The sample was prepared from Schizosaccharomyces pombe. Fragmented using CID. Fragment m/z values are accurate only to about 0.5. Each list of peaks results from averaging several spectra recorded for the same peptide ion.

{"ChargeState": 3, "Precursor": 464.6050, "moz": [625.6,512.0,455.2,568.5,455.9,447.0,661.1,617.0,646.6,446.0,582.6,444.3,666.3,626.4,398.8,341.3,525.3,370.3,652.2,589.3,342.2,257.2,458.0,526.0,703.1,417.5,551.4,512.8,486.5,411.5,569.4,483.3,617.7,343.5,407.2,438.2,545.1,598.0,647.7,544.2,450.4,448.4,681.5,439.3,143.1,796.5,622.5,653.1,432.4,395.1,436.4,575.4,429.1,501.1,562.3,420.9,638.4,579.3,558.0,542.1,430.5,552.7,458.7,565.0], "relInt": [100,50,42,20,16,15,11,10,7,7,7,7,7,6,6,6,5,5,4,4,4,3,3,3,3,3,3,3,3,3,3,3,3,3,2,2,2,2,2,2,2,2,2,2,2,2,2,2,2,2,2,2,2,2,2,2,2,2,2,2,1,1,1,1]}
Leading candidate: AANLLIDNHGILK
Probability: 0.99
Mods: none | Chemical formula: C62H106N18O18 | Protein's organism: Schizosaccharomyces pombe
Marked peaks:
mz,ion
625.6,y11 2+
512.0,y9 2+
455.2,y8 2+
568.5,y10 2+
661.1,y12 2+
398.8,y7 2+
341.3,y6 2+
370.3,b4
257.2,b3
483.3,b5